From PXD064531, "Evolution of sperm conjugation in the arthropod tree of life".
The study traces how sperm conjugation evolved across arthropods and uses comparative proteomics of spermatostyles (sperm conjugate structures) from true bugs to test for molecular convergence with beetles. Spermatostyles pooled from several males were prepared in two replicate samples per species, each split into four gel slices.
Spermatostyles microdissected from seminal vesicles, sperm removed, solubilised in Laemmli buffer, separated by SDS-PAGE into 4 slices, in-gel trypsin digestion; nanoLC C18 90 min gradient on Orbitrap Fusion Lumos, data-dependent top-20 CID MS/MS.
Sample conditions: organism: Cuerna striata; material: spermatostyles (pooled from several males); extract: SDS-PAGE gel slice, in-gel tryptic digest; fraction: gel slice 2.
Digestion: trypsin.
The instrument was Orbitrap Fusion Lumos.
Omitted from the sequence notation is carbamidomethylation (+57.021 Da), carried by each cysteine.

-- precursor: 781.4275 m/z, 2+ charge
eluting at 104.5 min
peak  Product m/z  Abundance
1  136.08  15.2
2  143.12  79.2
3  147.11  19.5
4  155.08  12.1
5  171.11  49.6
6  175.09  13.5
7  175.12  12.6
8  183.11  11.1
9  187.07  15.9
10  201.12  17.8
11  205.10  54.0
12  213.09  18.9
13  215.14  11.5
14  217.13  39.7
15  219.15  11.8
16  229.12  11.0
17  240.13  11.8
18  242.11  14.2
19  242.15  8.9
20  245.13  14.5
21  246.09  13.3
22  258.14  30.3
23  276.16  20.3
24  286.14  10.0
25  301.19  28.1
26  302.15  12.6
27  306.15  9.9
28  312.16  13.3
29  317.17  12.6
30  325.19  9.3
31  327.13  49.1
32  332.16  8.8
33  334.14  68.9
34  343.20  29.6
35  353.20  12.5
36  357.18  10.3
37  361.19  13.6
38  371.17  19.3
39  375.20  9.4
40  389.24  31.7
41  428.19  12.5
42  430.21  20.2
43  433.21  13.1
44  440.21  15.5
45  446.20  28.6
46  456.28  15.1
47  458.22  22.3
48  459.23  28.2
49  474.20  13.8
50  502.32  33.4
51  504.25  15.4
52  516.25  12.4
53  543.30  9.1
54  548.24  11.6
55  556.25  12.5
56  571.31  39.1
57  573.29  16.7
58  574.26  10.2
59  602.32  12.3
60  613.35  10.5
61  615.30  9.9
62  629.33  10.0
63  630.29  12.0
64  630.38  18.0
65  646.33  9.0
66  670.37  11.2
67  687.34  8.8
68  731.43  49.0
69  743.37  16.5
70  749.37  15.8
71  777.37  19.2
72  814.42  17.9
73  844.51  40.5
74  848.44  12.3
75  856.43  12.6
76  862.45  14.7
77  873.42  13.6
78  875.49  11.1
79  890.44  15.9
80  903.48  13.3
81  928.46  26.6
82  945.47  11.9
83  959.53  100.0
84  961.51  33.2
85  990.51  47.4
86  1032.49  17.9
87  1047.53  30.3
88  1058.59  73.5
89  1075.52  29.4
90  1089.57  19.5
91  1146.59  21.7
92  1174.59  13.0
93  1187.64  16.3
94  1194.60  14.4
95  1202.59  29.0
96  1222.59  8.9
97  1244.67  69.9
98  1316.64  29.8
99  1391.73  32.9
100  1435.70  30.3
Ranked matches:
  AVFGEVDLTQLIEK (confidence 0.99)
PTMs: none
Chemical formula: C71H116N16O23
Error: +0.3 ppm
Bond coverage: 12 of 13
Measured neutral mass: 1560.840 Da
Order not fixed by the main ion series: A1-V2
Peak identities: {"147.11": "y1", "276.16": "y2", "389.24": "y3", "502.32": "y4", "630.38": "y5", "731.43": "y6", "844.51": "y7", "959.53": "y8", "1058.59": "y9", "1187.64": "y10", "1244.67": "y11", "1391.73": "y12", "171.11": "b2", "375.20": "b4", "504.25": "b5", "258.14": "y2-H2O", "613.35": "y5-NH3", "143.12": "a2", "286.14": "int. GEV", "325.19": "int. LTQ-H2O", "334.14": "int. FGE", "343.20": "int. LTQ", "433.21": "int. VFGE", "456.28": "int. LTQL", "458.22": "int. DLTQ"}